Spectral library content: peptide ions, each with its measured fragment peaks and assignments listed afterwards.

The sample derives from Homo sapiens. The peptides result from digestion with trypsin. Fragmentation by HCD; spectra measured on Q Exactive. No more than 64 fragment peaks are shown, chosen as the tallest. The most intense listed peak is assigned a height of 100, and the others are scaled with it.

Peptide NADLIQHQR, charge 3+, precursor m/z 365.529
84.045 19 Imm-Q-NH3
84.081 27
86.097 100 Imm-L/I
87.056 20 a1
88.040 12 Imm-D
92.017 13
101.071 10 Imm-Q
102.055 7
107.049 8
110.072 12 Imm-H
112.087 10 Imm-R-NH3
120.081 13
129.102 35
130.086 9
133.043 9
136.076 27
141.066 8
141.102 14
142.110 30
143.118 17
147.044 7
147.113 14
158.092 15 a2
170.105 9
171.113 8
173.129 37
175.119 30 y1
187.144 13
201.123 19
210.026 21
212.021 8
244.166 9
246.181 9
261.140 12
264.679 19
274.187 7
275.645 11
276.140 11 y4-NH3²⁺
303.177 11 y2
303.213 8
316.110 10
320.111 13
326.114 58
331.175 8
331.789 15
341.192 17 y5²⁺
347.206 13
351.210 21
354.177 16
356.184 20
356.661 13
390.246 7
396.144 10
397.734 10 y6²⁺
432.642 8
440.237 18 y3
441.645 13
455.248 8 y7²⁺
487.334 8
521.272 7
528.348 22
568.292 17 y4
630.344 7
681.377 8 y5
Probability correct: 0.99

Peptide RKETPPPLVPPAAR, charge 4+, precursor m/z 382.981
107.050 11
110.072 31
120.081 30
126.055 4
129.102 62
130.086 12
136.076 43
143.118 26
147.113 23
157.133 8
170.141 7
171.113 20
175.119 32 y1
178.053 7
195.113 8 internal PP
201.123 7
207.113 66
207.626 14 b3²⁺
217.136 5
223.108 23
229.155 4
234.145 11
240.135 8 internal PAA
251.102 7
251.150 9
256.153 83 y5²⁺
300.587 12
312.177 14
314.585 12
317.194 4 y3
333.190 8
346.197 12 b6-H2O²⁺
349.203 9
350.123 15
355.202 36 b6²⁺
376.864 8
389.732 14
394.721 9 b7-H2O²⁺
403.730 52 b7²⁺
411.745 19
414.247 100 b3
435.226 4
438.261 10
446.274 28
447.267 8
451.268 11 b8-H2O²⁺
460.272 50 b8²⁺
466.756 13
469.752 4
470.765 20
480.252 6
480.759 9
489.301 10
491.766 9
494.277 4 y5-NH3
508.291 9
509.810 14 b9²⁺
511.299 95 y5
516.278 16
519.254 5
579.321 13
594.326 42
665.361 32
919.531 14 b8
Probability correct: 0.99

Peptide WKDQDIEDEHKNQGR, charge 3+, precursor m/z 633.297
148.136 3
158.059 3
159.091 27 Imm-W
170.060 12
178.053 21
210.025 52
212.021 14
263.104 3
270.160 15
298.154 27 b2-NH3
304.131 3
315.182 5 b2
370.201 13 y6²⁺
434.722 12 y7²⁺
474.242 5 y4
520.247 6
571.269 23 y14³⁺
602.337 10 y5
613.298 14 y10²⁺
618.290 32
621.618 5
627.299 3 precursor-H2O³⁺
627.622 22 precursor-NH3³⁺
655.367 4
670.808 5 y11²⁺
726.326 5 y12-NH3²⁺
734.837 14 y12²⁺
739.389 4 y6
740.327 4
741.328 5
783.349 5 y13-H2O²⁺
783.836 10 y13-NH3²⁺
792.355 100 y13²⁺
828.370 10
856.399 14 y14²⁺
862.393 10 b14²⁺
868.432 3 y7
1002.424 4
1117.446 4
Probability correct: 0.99

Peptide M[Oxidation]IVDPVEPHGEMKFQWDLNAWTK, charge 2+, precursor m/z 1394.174
197.128 2 b2-CH4SO
233.132 6 a2
261.127 7 b2
326.171 4 internal PVE
360.194 8 b3
411.224 3 b4-CH4SO
434.240 8 y3
441.197 2 internal DPVE
475.222 11 b4
505.277 7 y4
619.319 7 y5
671.341 4 b6
732.402 12 y6
736.384 4 b7-CH4SO
800.384 12 b7
847.430 5 y7
994.481 8 y16²⁺
994.977 12 y16²⁺ iso1
1033.505 6 y8
1033.982 2
1034.498 6 b9
1059.500 4
1122.097 4
1122.600 7
1148.052 2 y19-H2O²⁺
1148.547 4 y19-NH3²⁺
1157.060 38 y19²⁺
1157.562 100 y19²⁺ iso1
1161.582 3 y9
1178.055 4
1214.585 3 y20²⁺
1215.071 8
1257.094 4
1264.607 5
1271.102 5
1271.587 3
1289.614 2
1308.628 4 y10
1312.612 2 b22-NH3²⁺
1321.624 4
1330.620 2
1340.145 4
1349.156 4
1353.669 4
1354.152 4
1362.183 17
1362.672 91
1385.160 2 precursor-H2O²⁺
1385.661 14 precursor-NH3²⁺
1436.736 2 y11
1567.764 3 y12
1581.727 2
1753.836 5 y14
1754.831 7 b15
1970.943 2 y16-NH3
1987.964 15 y16
1988.943 22
1989.910 6
2055.948 2 b17
2056.922 4
2117.005 2 y17
2117.998 3 y17 iso1
2313.153 2 y19
2314.112 4
Probability correct: 0.99

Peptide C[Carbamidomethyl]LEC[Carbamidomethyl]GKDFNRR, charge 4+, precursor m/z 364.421
101.006 4
102.001 10
102.055 12 Imm-E
110.072 4
112.087 3 Imm-R-NH3
116.017 14
117.102 2
120.081 8 Imm-F
129.066 8
129.102 17
130.086 3
133.043 25 a1
136.075 3
140.107 3
144.011 8
147.112 5
155.117 5
161.038 8
175.119 9 y1
201.105 5
210.025 5
215.085 5
215.139 13 internal LE-CO
228.135 2
229.100 37
243.133 5 internal LE
244.075 5
244.147 6
246.127 29 a2
257.094 3
272.069 2
274.122 3 b2
296.669 36 y4²⁺
298.162 3 y7³⁺
308.896 2
313.397 5
313.647 3
345.832 7
349.159 3
351.506 23 y8³⁺
354.183 17 y5²⁺
359.917 13 precursor-H2O⁴⁺
360.167 17 precursor-NH3⁴⁺
383.177 4
388.516 100
394.520 13 y9³⁺
418.230 8 y6²⁺
420.208 5
432.215 15 y10³⁺
438.229 4 y7-NH3²⁺
446.740 39 y7²⁺
487.287 4
497.278 5
498.283 7
518.241 6 y8-NH3²⁺
526.756 43 y8²⁺
572.213 5
573.760 3
582.272 10 y9-H2O²⁺
582.771 10 y9-H2O²⁺ iso1
591.278 26 y9²⁺
610.318 6
627.341 8
690.331 2 y5-NH3
Probability correct: 0.99

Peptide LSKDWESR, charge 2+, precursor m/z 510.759
72.081 4
74.061 5
84.045 10 Imm-E-H2O
84.081 31 Imm-K-NH3
86.097 93 Imm-L/I
88.040 10 Imm-D
101.071 15
102.055 4 Imm-E
110.072 17
120.081 8
128.071 5
129.102 100
130.086 7
133.061 22
136.076 27
147.112 10
155.118 5
159.077 9
171.112 11
173.128 22 a2
175.119 9 y1
198.123 6 internal SK-H2O
201.123 14 b2
207.112 8
210.024 8
211.009 10
216.135 23 internal SK
221.103 6
239.113 6
249.098 14
262.151 27 y2
276.064 4
331.160 4 internal SKD
338.182 18
391.195 10 y3
402.187 12 y6-NH3²⁺
410.700 62 y6²⁺
444.244 8 b4
445.210 10 y7-H2O²⁺
454.217 71 y7²⁺
459.207 5
481.192 16
498.226 5
501.202 7
501.757 18 precursor-H2O²⁺
502.252 7
504.225 5
507.223 6
521.213 6
534.287 7
563.765 4
577.272 36 y4
618.786 6
619.283 9
622.262 7
647.371 5
681.264 8
682.268 13
692.298 80 y5
785.323 9
820.386 32 y6
849.430 9
906.455 15
907.430 34 y7
Probability correct: 0.99